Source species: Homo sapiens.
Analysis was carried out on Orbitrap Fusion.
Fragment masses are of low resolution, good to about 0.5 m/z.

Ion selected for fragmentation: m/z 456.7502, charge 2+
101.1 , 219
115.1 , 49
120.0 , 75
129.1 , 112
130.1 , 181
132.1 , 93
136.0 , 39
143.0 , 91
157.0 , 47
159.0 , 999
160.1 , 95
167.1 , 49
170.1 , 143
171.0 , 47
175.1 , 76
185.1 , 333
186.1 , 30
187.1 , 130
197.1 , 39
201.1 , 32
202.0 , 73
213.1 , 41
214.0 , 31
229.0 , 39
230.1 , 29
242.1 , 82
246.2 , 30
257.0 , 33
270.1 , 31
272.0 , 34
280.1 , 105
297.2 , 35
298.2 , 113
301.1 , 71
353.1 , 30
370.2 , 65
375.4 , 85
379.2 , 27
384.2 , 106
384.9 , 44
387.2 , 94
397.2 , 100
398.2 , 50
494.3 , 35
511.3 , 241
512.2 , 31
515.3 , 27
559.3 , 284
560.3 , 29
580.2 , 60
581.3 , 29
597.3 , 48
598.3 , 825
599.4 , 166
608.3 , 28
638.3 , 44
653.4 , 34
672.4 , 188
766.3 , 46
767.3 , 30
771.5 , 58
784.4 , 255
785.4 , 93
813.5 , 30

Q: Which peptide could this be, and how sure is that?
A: GAWSNVLR[+10.0083] (confidence 99%)

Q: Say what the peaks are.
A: {"101.1": "a(2)", "129.1": "b(2)", "159.0": "W immonium", "167.1": "y(1)-18", "185.1": "y(1)", "280.1": "y(2)-18", "297.2": "b(3)-18", "298.2": "y(2)", "384.2": "b(4)-18", "397.2": "y(3)", "494.3": "y(4)-17", "511.3": "y(4)", "512.2": "y(4) M+1", "597.3": "b(6)-18", "598.3": "y(5)", "599.4": "y(5) M+1", "766.3": "y(6)-18", "784.4": "y(6)", "785.4": "y(6) M+1"}

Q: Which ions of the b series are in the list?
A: b2.

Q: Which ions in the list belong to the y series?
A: y1, y2, y3, y4, y5 and y6.

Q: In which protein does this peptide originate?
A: ADP/ATP translocase 1 (SLC25A4, P12235), residues 273 to 280 (not unique: other genes encoding it, 2).

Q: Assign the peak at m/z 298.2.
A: That's y(2) at m/z 298.2, in other words the last 2 residues (LR), charge 1+.